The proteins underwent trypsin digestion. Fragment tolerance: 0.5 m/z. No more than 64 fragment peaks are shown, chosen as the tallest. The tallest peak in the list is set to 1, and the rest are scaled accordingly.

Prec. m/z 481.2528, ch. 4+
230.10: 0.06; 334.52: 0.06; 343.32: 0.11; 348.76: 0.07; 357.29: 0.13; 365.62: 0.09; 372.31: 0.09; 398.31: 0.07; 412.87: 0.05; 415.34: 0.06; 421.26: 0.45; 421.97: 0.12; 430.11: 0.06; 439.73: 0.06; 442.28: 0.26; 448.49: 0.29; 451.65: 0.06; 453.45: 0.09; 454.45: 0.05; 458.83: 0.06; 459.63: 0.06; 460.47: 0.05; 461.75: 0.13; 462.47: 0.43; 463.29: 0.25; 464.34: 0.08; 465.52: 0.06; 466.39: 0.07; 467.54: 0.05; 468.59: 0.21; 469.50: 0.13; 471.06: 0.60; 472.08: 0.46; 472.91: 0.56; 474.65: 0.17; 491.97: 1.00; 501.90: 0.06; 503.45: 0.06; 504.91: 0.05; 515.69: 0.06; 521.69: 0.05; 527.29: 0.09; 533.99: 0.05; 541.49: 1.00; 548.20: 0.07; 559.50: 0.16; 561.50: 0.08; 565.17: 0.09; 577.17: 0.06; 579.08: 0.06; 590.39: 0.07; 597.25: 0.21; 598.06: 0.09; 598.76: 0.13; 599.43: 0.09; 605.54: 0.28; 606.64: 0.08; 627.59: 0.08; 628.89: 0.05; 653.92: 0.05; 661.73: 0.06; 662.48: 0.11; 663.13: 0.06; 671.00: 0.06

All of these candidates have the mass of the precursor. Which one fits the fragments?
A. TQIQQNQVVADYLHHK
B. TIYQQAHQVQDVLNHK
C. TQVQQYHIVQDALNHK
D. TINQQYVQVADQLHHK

Choice A, TQIQQNQVVADYLHHK.

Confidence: 99%
Assigned peaks: 230.10 b2; 343.32 b3; 421.26 y3; 442.28 y11+++ or y7++; 471.06 b8++; 491.97 y8++; 541.49 y9++; 599.43 b5; 605.54 y10++; 662.48 y11++